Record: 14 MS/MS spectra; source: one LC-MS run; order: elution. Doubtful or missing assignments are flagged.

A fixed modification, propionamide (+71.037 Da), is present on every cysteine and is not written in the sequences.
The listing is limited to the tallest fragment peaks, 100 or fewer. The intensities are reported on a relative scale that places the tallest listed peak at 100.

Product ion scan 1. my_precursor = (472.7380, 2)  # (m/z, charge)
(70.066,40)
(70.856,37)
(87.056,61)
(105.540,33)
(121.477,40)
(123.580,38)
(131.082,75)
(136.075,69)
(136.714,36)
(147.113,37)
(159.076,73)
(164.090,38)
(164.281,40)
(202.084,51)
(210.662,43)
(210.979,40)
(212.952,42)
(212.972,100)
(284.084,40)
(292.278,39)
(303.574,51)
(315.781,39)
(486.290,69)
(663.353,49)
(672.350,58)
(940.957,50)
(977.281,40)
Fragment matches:
ion	m/z
imm. P	70.066
imm. N	87.056
a2	131.082
y1	147.113
b2	159.076
y4	486.290
y6	672.350
Ranking:
#1 ASNGEPLEK [95%]
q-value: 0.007
Order not shown by the fragments: A1-S2, G4-E5, P6-E8

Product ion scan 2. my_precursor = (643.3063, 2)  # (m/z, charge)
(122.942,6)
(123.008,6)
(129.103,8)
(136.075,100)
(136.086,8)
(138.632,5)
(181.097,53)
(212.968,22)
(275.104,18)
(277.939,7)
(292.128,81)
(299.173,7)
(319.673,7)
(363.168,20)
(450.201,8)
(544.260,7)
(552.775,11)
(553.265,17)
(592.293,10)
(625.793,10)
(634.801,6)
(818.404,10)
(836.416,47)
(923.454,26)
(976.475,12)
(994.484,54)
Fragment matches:
ion	m/z
y1-18	129.103
imm. Y	136.075
b2-17	275.104
b2	292.128
b3	363.168
b4	450.201
y10-18(2+)	552.775
y10-17(2+)	553.265
y5	592.293
p-17(2+)	634.801
y7	836.416
y8	923.454
y9-18	976.475
y9	994.484
Ranking:
#1 YQASPFNHGHK [90%]
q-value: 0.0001
Order not shown by the fragments: Y1-Q2, P5-F6, N7-K11

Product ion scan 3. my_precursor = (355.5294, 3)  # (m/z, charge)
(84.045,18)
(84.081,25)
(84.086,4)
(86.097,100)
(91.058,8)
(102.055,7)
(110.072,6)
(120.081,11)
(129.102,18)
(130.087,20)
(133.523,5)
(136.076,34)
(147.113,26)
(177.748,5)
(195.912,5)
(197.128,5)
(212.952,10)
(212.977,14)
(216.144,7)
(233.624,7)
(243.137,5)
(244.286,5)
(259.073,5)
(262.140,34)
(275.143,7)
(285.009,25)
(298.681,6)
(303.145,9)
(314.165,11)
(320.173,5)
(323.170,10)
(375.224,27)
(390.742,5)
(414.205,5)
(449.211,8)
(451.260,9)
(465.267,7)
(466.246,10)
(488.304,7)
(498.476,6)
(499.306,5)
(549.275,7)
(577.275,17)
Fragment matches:
ion	m/z
imm. E-18	84.045
imm. K-17	84.081
imm. L/I	86.097
imm. E	102.055
y1-18	129.102
y1-17	130.087
imm. Y	136.076
y1	147.113
y2	262.140
b2-17	303.145
b2	320.173
y3	375.224
b3	449.211
y7(2+)	451.260
y4	488.304
a4	549.275
b4	577.275
Ranking:
#1 YREQLLDK [99%]
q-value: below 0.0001
Order not shown by the fragments: none

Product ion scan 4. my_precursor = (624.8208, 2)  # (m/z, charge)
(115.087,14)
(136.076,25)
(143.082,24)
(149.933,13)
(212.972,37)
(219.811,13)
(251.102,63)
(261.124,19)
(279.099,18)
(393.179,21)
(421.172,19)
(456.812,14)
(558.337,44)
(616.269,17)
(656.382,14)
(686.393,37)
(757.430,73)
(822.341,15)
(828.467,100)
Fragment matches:
ion	m/z
a2	115.087
imm. Y	136.076
b2	143.082
int DY-28	251.102
int DY	279.099
a4	393.179
b4	421.172
y5	558.337
y6	686.393
y7	757.430
y8	828.467
Ranking:
#1 AADYAAQAAQLR [90%]
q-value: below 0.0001
Order not shown by the fragments: D3-Y4, A8-R12

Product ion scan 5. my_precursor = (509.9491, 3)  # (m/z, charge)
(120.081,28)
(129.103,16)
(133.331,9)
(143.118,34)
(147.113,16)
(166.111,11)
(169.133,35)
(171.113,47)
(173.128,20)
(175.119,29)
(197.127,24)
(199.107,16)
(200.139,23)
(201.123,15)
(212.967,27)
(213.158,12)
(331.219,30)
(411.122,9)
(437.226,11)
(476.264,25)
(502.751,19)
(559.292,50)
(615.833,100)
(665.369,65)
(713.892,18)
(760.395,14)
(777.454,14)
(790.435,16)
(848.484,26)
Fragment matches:
ion	m/z
y2(2+)	166.111
int PV-28	169.133
a2	171.113
y1	175.119
int PV	197.127
b2	199.107
int VL	213.158
y2	331.219
y7(2+)	437.226
y12(3+)	476.264
y8(2+)	502.751
y9(2+)	559.292
y10(2+)	615.833
y11(2+)	665.369
y12(2+)	713.892
Ranking:
#1 TPVLLMLGQEDRR [99%]
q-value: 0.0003
Order not shown by the fragments: L7-D11

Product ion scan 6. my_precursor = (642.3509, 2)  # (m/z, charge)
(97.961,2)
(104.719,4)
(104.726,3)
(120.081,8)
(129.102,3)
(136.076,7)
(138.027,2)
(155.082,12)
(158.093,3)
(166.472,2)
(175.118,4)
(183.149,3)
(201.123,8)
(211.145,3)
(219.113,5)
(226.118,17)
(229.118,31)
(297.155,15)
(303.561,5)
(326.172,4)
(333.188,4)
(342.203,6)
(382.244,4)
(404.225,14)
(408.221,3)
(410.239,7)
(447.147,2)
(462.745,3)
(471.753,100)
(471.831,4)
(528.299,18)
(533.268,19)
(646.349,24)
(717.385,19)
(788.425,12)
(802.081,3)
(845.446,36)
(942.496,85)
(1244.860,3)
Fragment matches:
ion	m/z
int PG	155.082
y1-17	158.093
y1	175.118
int LP-28	183.149
a2	201.123
int LP	211.145
int PGA	226.118
b2	229.118
int PGAA	297.155
int DLP	326.172
y3	333.188
b3	342.203
y4	404.225
int PGAAL	410.239
y10-18(2+)	462.745
y10(2+)	471.753
y11(2+)	528.299
y5	533.268
y6	646.349
y7	717.385
y8	788.425
y9	845.446
y10	942.496
Ranking:
#1 LDLPGAALEAASR [99%]
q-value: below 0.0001
Order not shown by the fragments: L1-D2, A11-S12

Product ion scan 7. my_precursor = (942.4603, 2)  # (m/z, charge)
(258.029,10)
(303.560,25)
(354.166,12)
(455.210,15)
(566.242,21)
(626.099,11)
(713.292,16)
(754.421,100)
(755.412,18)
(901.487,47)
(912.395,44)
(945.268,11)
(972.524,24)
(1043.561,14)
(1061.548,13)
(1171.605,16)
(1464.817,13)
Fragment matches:
ion	m/z
b3	354.166
b4	455.210
b5-18	566.242
b6	713.292
y8	754.421
y9	901.487
b8	912.395
y10	972.524
y11	1043.561
y12	1171.605
Ranking:
#1 [Gln->pyro-Glu]-QLETEEQAAFPLGGASPR [90%]
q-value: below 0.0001
Order not shown by the fragments: Q1-E3, P11-R18

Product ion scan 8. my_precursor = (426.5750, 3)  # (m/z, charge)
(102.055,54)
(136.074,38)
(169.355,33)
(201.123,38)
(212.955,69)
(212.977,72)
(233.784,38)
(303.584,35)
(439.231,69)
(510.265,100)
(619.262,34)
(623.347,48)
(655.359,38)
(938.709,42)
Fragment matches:
ion	m/z
imm. E	102.055
imm. Y	136.074
y3	439.231
y4	510.265
y5	623.347
b6	655.359
Ranking:
#1 LALDIEIATYR [45%]
#2 LALDLEIATYR [45%]
These differ only by I and L, which have the same mass.

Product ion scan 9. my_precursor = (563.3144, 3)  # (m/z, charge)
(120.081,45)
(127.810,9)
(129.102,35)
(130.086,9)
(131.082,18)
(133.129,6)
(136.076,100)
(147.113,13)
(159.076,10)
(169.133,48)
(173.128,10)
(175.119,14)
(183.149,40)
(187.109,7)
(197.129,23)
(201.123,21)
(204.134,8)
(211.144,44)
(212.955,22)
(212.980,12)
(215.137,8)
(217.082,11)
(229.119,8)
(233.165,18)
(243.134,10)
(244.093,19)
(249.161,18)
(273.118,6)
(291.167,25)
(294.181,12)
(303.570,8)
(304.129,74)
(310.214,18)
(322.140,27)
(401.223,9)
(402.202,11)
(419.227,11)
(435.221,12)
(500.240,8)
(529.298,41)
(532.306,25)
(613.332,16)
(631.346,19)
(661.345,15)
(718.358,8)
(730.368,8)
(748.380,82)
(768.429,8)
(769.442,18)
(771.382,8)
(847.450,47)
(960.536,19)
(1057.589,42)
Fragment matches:
ion	m/z
y1-18	129.102
y1-17	130.086
a2	131.082
imm. Y	136.076
y1	147.113
b2	159.076
int PV-28	169.133
int IP-28	183.149
y2-17	187.109
int PV	197.129
y2	204.134
int IP	211.144
int EL-28	215.137
int SE	217.082
int EL	243.134
int QSG	273.118
y3	291.167
int PVP	294.181
b3-18	304.129
int IPV	310.214
b3	322.140
y4-17	402.202
y4	419.227
b4	435.221
y10(2+)	529.298
y5	532.306
b6-18	613.332
b6	631.346
y6	661.345
y7-18	730.368
y7	748.380
y8	847.450
y9	960.536
y10	1057.589
Ranking:
#1 GTYIPVPLVSELQSGK [99%]
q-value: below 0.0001
Order not shown by the fragments: G1-T2, P5-V6

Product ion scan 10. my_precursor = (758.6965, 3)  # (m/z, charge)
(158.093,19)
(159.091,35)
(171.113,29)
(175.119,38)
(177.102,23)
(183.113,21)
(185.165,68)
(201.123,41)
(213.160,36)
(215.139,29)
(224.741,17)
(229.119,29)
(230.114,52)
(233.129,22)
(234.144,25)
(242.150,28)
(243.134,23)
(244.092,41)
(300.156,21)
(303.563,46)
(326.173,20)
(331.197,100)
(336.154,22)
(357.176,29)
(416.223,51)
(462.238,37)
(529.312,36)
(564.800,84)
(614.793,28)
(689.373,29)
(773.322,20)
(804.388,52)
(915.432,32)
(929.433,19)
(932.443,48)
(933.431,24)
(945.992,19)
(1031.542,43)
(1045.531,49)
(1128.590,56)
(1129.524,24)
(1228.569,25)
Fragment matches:
ion	m/z
y1-17	158.093
b2	171.113
y1	175.119
b3	300.156
int DPI	326.173
y4	416.223
y5	529.312
y10(2+)	564.800
y9	1031.542
y10	1128.590
Ranking:
#1 GLEMDPIDCTPPEYILPGSR [90%]
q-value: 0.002
Order not shown by the fragments: G1-L2, M4-T10, P12-I15, P17-S19

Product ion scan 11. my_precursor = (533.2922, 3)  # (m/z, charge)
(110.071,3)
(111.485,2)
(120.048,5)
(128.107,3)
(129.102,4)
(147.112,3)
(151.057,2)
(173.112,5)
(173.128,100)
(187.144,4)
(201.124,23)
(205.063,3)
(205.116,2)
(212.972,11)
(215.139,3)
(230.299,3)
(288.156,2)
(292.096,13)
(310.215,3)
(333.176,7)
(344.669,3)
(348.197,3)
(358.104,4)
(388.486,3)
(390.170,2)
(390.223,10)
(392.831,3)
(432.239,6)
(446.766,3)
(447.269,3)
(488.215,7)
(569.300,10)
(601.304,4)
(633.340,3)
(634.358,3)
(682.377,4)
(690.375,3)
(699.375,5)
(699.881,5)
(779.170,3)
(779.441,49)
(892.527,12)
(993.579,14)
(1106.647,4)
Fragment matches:
ion	m/z
imm. H	110.071
y1-18	129.102
y1	147.112
a2	173.128
int LT-28	187.144
b2	201.124
int GM[Oxidation]	205.063
int LT	215.139
b3	288.156
int SGM[Oxidation]	292.096
y3	333.176
y7(2+)	390.223
y4	432.239
y8(2+)	446.766
int PLHV	447.269
y5	569.300
b12(2+)	633.340
y6	682.377
y13-18(2+)	690.375
y13(2+)	699.375
y13(2+) 13C	699.881
y7	779.441
y8	892.527
y9	993.579
y10	1106.647
Ranking:
#1 SLSGM[Oxidation]LTLPLHVGEK [99%]
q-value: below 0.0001
Order not shown by the fragments: S1-L2, G4-M5, G13-E14

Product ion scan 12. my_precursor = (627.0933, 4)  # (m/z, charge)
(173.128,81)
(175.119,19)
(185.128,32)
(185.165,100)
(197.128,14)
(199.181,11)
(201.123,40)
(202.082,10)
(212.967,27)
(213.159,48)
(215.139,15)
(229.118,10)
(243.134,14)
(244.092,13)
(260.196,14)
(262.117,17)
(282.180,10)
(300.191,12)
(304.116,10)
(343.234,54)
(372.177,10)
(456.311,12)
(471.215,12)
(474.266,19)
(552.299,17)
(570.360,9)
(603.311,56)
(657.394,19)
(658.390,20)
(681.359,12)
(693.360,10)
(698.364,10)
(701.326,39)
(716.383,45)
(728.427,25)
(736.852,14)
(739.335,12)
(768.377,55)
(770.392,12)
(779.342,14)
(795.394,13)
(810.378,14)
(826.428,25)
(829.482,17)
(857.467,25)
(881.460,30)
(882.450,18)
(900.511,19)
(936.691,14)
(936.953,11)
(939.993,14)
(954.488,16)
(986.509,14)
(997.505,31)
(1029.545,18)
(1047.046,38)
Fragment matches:
ion	m/z
y1	175.119
a2	185.165
b2	213.159
b3-18	282.180
b3	300.191
int IEE	372.177
y4	474.266
y19(4+)	552.299
y5	603.311
y18(3+)	698.364
y6	716.383
y14(2+)	826.428
y7	829.482
y8	900.511
y16(2+)	939.993
y17(2+)	997.505
y9	1029.545
y18(2+)	1047.046
Ranking:
#1 LVSIVDNLHVEKEEALIEEVAR [99%]
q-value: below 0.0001
Order not shown by the fragments: L1-V2, N7-L8, H9-E13, E19-A21
Looks chimeric with: TSDFWAALEEASNLPVK/3 at m/z 626.65, with y3 343.234, y5 570.360, y6 657.394, y7 728.427, y8 857.467, y9 986.509

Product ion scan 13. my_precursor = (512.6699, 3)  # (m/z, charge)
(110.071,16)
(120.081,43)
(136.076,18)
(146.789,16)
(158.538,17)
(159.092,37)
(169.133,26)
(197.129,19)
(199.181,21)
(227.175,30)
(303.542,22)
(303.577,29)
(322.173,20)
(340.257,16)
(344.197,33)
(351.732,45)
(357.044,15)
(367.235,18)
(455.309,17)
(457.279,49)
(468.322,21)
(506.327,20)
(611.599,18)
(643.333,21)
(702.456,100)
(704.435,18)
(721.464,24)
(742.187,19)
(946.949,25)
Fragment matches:
ion	m/z
imm. F	120.081
int PV-28	169.133
int PV	197.129
a2	199.181
b2	227.175
b3	340.257
int PVF	344.197
y6(2+)	351.732
int PGVL	367.235
int LPVF	457.279
b4	468.322
y4	506.327
y6	702.456
b7-17	704.435
b7	721.464
Ranking:
#1 LLLQPGVLPVFLVK [90%]
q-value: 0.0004
Order not shown by the fragments: P5-V7, P9-V10, F11-K14

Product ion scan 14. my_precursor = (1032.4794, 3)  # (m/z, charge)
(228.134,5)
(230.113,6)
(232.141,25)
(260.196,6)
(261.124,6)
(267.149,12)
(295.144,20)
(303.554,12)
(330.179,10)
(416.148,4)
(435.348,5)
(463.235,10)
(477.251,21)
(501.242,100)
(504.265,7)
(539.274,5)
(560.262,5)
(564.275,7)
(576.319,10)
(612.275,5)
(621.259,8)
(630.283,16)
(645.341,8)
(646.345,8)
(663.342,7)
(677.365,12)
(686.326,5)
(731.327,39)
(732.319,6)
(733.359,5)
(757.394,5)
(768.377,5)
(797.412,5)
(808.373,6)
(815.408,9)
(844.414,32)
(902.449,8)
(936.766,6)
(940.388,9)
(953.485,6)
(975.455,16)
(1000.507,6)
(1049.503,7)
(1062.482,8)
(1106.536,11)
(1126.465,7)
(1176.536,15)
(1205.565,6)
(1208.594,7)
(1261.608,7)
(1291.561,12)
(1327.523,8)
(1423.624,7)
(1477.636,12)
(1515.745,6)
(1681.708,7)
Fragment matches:
ion	m/z
int TQ	230.113
y2	232.141
int PY	261.124
a2	267.149
b2	295.144
b4-18	463.235
y5	501.242
b5-18	576.319
y6-18	612.275
y6	630.283
b6-18	663.342
y7	731.327
y8	844.414
y9	975.455
y10	1062.482
y11	1176.536
y12	1291.561
y13	1477.636
y15	1681.708
Ranking:
#1 FFVSISLPYMTQGFWDNSMLTEPGDGR [90%]
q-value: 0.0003
Order not shown by the fragments: V3-Q12, G13-F14, P23-D25, G26-R27

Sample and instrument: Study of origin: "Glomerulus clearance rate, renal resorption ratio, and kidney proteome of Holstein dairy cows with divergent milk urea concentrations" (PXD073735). Sampled organism(s): Bos taurus. Sample details: strain: German Holstein; material: kidney cortex and medulla; medium: total mixed ration, 15% crude protein. The protease used was trypsin. Note that the instrument was Q Exactive HF.